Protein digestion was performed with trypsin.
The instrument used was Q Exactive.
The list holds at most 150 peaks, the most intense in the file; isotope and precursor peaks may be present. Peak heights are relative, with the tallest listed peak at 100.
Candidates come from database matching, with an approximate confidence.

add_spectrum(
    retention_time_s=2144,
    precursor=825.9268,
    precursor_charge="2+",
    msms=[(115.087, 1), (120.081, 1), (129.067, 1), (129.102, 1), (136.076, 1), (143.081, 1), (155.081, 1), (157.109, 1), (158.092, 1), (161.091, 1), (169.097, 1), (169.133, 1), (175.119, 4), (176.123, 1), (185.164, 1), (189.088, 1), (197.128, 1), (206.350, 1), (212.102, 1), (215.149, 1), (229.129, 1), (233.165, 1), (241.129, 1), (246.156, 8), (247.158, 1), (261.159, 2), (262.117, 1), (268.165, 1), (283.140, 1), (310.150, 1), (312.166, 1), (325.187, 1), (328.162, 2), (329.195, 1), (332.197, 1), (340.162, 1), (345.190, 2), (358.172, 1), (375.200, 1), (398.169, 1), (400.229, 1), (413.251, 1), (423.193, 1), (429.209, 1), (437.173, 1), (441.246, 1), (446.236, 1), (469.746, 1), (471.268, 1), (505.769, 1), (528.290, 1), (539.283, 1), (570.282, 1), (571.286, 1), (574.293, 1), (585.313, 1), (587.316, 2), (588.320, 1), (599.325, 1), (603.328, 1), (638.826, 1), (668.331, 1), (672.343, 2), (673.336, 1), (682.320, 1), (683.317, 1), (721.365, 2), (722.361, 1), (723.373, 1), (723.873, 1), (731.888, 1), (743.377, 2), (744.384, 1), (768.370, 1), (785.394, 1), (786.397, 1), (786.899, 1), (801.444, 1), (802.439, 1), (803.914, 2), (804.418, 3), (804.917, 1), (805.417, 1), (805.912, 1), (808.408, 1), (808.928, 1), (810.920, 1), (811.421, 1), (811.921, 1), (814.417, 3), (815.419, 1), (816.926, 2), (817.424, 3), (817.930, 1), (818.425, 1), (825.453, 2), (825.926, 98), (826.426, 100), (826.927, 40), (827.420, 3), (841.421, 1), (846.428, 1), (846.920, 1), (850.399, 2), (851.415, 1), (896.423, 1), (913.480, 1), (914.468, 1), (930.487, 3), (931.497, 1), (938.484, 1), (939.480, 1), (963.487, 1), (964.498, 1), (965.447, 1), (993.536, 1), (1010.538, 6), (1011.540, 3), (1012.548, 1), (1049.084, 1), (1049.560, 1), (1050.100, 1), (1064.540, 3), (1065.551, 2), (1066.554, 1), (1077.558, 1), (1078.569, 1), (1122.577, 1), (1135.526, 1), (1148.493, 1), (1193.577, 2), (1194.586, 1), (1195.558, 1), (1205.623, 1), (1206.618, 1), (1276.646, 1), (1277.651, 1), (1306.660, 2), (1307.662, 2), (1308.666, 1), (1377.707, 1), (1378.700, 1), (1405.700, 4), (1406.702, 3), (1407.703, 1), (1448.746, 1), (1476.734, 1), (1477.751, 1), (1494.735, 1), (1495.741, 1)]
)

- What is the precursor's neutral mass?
  Take the m/z, subtract 1.00728, multiply what remains by 2, and you get 1649.839 Da.

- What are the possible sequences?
  STRIETLEFQAEAR (confidence 0.99)

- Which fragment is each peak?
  [(120.08, "imm(F)"), (157.11, "y1-18"), (158.09, "y1-17"), (161.09, "a2"), (175.12, "y1"), (176.12, "y1 isotope"), (189.09, "b2"), (229.13, "y2-17"), (246.16, "y2"), (247.16, "y2 isotope"), (328.16, "b3-17"), (345.19, "b3"), (358.17, "y3-17"), (375.20, "y3"), (429.21, "y4-17"), (441.25, "b4-17"), (446.24, "y4"), (539.28, "b9^2"), (570.28, "b5-17"), (574.29, "y5"), (587.32, "b5"), (588.32, "b5 isotope"), (638.83, "b11^2"), (721.37, "y6"), (731.89, "y12^2"), (801.44, "b7"), (816.93, "precursor-18^2"), (817.42, "precursor-17^2"), (817.93, "precursor-17^2 isotope"), (818.43, "precursor-17^2 2nd isotope"), (825.93, "precursor^2"), (826.43, "precursor^2 isotope"), (826.93, "precursor^2 2nd isotope"), (850.40, "y7"), (930.49, "b8"), (931.50, "b8 isotope"), (963.49, "y8"), (964.50, "y8 isotope"), (1049.56, "a9"), (1064.54, "y9"), (1065.55, "y9 isotope"), (1066.55, "y9 2nd isotope"), (1077.56, "b9"), (1078.57, "b9 isotope"), (1193.58, "y10"), (1194.59, "y10 isotope"), (1205.62, "b10"), (1206.62, "b10 isotope"), (1276.65, "b11"), (1277.65, "b11 isotope"), (1306.66, "y11"), (1307.66, "y11 isotope"), (1308.67, "y11 2nd isotope"), (1377.71, "a12"), (1378.70, "a12 isotope"), (1405.70, "b12"), (1406.70, "b12 isotope"), (1407.70, "b12 2nd isotope"), (1448.75, "a13"), (1476.73, "b13")]

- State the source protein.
  Chaperone protein HtpG (htpG, Q0RIP0), residues 6 to 19.

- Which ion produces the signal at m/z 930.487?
  What appears at m/z 930.487 is b8, namely the first 8 residues (STRIETLE), charge 1+.

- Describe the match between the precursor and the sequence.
  The error is +1.1 ppm relative to the theoretical m/z of 825.9259.